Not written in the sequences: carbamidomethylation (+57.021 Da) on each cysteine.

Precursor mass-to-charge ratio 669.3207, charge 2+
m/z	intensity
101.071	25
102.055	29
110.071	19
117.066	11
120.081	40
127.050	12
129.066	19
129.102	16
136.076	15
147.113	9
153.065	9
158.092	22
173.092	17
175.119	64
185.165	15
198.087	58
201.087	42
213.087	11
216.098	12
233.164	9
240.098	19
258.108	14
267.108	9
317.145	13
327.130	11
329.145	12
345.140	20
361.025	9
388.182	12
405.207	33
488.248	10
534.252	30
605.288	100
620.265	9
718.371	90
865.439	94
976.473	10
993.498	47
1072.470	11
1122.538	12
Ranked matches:
  GSAEQFIAETER | firm
Molecular formula: C56H88N16O22
Error: +0.7 ppm
Intensity explained: 85%
Observed mass: 1336.627 Da
Stretches of unproven order: G1-A3, T10-E11
Annotation: 175.119 is y1+ | 405.207 is y3+ | 534.252 is y4+ | 605.288 is y5+ | 718.371 is y6+ | 865.439 is y7+ | 993.498 is y8+ | 1122.538 is y9+ | 216.098 is b3+ | 345.140 is b4+ | 620.265 is b6+ | 158.092 is y1-NH3+ | 388.182 is y3-NH3+ | 976.473 is y8-NH3+ | 488.248 is y8-H2O++ | 127.050 is b2-H2O+ | 198.087 is b3-H2O+ | 327.130 is b4-H2O+ | 117.066 is a2+ | 317.145 is a4+ | 173.092 is internal AE-CO | 201.087 is internal AE | 240.098 is internal EQ-H2O | 258.108 is internal EQ | 329.145 is internal AEQ | 101.071 is immonium Q | 102.055 is immonium E | 120.081 is immonium F

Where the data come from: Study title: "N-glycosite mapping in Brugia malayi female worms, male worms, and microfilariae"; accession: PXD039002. Organism: Brugia malayi. Sample conditions: material: whole worms; time: adult male; treatment: PNGase F deglycosylation in 18O water; extract: total tryptic peptides (no enrichment). Proteins were proteolysed with trypsin. MS instrument: Q Exactive.